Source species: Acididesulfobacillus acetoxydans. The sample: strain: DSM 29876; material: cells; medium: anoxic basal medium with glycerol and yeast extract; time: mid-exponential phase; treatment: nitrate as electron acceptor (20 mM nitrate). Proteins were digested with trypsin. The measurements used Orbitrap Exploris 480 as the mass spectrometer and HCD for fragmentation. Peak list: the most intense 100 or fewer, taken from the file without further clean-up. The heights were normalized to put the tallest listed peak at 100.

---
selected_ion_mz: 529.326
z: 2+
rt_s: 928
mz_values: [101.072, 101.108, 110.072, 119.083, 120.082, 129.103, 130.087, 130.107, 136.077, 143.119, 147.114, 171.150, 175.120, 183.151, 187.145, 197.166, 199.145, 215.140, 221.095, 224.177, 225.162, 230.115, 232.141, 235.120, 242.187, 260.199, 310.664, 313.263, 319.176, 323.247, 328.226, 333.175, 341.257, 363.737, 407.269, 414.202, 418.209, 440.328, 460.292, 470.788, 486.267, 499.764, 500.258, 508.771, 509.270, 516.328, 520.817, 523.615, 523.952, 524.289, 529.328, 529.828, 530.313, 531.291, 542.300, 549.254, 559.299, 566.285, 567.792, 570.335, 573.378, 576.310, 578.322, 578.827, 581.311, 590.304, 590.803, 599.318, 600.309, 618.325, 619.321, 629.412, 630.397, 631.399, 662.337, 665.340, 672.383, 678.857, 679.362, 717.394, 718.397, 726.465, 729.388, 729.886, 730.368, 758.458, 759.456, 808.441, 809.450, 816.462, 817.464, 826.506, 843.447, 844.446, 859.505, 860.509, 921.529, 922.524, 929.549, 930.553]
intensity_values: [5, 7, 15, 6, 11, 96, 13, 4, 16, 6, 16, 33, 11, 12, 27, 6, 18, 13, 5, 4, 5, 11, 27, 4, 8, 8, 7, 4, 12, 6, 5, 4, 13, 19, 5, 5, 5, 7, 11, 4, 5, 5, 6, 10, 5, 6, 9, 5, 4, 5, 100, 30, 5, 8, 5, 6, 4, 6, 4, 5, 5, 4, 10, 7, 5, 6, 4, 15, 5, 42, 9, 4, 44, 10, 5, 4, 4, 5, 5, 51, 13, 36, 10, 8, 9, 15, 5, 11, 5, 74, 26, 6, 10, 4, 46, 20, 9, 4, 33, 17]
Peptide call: KLVVSLADGR (confident)
Monoisotopic mass: 1056.6291 Da; Intensity explained: 38%; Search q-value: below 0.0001; Taxon: Acididesulfobacillus acetoxydans; Measured neutral mass: 1056.637 Da; Residues the ladder does not order: A7-D8
Identified fragments:
529.328  precursor^2
816.462  y8
717.394  y7
618.325  y6
929.549  y9
529.828  precursor^2 isotope
232.141  y2
817.464  y8 isotope
930.553  y9 isotope
718.397  y7 isotope
341.257  b3
175.120  y1
520.817  precursor-NH3^2
531.291  y5
242.187  b2
101.108  a1
440.328  b4
826.506  b8
323.247  b3-H2O
225.162  b2-NH3
418.209  y4
600.309  y6-H2O
313.263  a3
224.177  b2-H2O
Probably co-isolated: KTSNPHITHYFIK, 3+, precursor 529.29. Ions: y1 147.114, y2 260.199, y3 407.269, y4 570.335, b6 665.340, y6 808.441, y7 921.529